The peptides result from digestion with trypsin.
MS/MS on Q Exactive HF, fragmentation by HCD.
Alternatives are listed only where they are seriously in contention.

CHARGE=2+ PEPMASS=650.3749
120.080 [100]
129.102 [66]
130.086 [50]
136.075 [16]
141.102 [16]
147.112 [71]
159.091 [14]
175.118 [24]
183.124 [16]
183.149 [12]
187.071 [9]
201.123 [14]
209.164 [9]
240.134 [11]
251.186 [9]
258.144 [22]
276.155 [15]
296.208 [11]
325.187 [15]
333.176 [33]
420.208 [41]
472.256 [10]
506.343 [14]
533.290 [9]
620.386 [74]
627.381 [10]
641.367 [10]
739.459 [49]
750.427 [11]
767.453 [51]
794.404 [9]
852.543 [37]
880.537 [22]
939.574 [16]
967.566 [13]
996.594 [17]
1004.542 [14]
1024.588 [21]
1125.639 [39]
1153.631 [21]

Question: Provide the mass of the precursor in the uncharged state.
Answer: 1298.735 Da [(m/z − 1.00728) × 2].

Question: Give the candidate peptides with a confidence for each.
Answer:
1) (+26.02)-RLPLNFLSGEK [85%]

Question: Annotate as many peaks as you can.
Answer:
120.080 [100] immonium F
129.102 [66] y1-H2O
130.086 [50] y1-NH3
136.075 [16] n/a
141.102 [16] n/a
147.112 [71] y1
159.091 [14] n/a
175.118 [24] n/a
183.124 [16] b1
183.149 [12] n/a
187.071 [9] internal GE
201.123 [14] internal LS
209.164 [9] n/a
240.134 [11] n/a
251.186 [9] n/a
258.144 [22] y2-H2O
276.155 [15] y2
296.208 [11] b2
325.187 [15] internal PLN
333.176 [33] y3
420.208 [41] y4
472.256 [10] internal PLNF
506.343 [14] b4
533.290 [9] y5
620.386 [74] b5
627.381 [10] n/a
641.367 [10] precursor-H2O++
739.459 [49] a6
750.427 [11] b6-NH3
767.453 [51] b6
794.404 [9] y7
852.543 [37] a7
880.537 [22] b7
939.574 [16] a8
967.566 [13] b8
996.594 [17] a9
1004.542 [14] y9
1024.588 [21] b9
1125.639 [39] a10
1153.631 [21] b10

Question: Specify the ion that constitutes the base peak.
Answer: That peak, m/z 120.080, is immonium F: the immonium ion of phenylalanine.

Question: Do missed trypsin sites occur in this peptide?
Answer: Missed after R1; count 1.